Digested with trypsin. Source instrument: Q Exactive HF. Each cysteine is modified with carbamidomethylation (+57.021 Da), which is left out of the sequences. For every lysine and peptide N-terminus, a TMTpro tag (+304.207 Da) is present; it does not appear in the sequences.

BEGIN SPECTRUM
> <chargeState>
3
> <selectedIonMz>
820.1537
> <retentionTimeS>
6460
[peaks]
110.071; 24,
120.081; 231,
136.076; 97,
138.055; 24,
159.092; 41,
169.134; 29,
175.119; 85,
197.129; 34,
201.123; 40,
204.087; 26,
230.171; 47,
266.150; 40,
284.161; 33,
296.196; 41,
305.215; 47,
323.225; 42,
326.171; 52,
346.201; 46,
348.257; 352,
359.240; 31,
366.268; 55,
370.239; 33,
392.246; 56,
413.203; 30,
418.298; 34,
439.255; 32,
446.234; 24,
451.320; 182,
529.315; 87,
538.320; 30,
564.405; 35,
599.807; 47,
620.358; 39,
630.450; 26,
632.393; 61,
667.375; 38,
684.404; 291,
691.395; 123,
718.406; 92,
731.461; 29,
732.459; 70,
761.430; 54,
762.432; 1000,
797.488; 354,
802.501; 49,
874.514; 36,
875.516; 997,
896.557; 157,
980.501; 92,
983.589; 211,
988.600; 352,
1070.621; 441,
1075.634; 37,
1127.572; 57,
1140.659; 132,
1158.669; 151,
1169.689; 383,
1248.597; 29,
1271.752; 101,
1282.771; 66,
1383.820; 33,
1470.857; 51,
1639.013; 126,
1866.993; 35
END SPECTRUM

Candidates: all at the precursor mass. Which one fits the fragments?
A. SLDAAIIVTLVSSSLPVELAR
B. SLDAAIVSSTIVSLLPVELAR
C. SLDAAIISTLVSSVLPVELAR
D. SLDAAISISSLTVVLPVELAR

Option C. Matched b and y ions: 11 for A, 9 for B, 18 for C and 12 for D.

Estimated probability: 99%
Marked peaks: 169.134: int PV-CO, 175.119: y1, 197.129: int PV, 201.123: int IS, 305.215: tag ion, 326.171: int PVE, 359.240: y3, 392.246: b1, 439.255: int LPVE, 620.358: b3, 667.375: y6-NH3, 684.404: y6, 691.395: b4, 762.432: b5, 797.488: y7, 875.516: b6, 896.557: y8, 983.589: y9, 988.600: b7, 1070.621: y10, 1075.634: b8, 1158.669: b9-H2O, 1169.689: y11, 1271.752: b10-H2O, 1282.771: y12, 1383.820: y13, 1470.857: y14